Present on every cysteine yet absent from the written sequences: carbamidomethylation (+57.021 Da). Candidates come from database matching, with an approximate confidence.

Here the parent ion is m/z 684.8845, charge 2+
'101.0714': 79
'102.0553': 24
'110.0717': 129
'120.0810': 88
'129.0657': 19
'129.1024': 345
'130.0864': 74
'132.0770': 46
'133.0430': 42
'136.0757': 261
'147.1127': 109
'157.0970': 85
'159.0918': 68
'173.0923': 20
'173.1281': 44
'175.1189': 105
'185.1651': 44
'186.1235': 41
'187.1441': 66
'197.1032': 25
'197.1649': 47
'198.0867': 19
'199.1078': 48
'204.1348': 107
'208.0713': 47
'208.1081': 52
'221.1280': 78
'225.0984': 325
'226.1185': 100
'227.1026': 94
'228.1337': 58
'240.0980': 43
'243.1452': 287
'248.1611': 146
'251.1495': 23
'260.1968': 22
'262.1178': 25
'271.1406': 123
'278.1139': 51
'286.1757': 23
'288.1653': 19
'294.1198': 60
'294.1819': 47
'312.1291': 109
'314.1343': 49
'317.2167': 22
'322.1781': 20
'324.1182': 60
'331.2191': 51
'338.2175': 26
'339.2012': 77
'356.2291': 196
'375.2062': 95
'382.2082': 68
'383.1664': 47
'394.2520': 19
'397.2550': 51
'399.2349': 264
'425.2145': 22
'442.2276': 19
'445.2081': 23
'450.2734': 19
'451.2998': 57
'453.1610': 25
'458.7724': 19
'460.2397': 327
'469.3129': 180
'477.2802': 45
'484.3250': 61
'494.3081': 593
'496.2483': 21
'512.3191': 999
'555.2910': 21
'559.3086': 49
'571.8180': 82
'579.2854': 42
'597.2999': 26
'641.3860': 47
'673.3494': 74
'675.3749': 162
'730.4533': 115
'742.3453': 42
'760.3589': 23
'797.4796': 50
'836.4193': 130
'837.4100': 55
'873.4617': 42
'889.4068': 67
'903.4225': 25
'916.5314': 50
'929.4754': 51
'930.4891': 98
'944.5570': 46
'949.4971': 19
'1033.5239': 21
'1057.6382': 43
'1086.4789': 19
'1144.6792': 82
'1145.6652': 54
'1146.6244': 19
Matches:
  SHSLFSVTIHIK | 0.90
Modified residues: none; Chemical formula: C63H101N17O17; Error: -1.2 ppm; Matched intensity: 18%; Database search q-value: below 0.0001; Order not shown by the fragments: S1-H2, F5-I9
Assignments:
* 129.10 = y1-H2O
* 225.10 = b2
* 110.07 = imm. H
* 147.11 = y1
* 312.13 = b3
* 120.08 = imm. F
* 1144.68 = y10
* 130.09 = y1-NH3
* 294.12 = b3-H2O
* 397.26 = y3
* 944.56 = y8
* 1057.64 = y9
* 197.10 = a2
* 425.21 = b4
* 260.20 = y2
* 555.29 = b10++

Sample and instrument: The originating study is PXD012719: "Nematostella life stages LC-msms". organism=Nematostella vectensis. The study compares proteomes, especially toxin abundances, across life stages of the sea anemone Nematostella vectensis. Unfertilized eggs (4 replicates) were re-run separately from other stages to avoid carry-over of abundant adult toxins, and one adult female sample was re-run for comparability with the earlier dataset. Digestion of the proteins employed trypsin. Data were collected with HCD fragmentation on Q Exactive.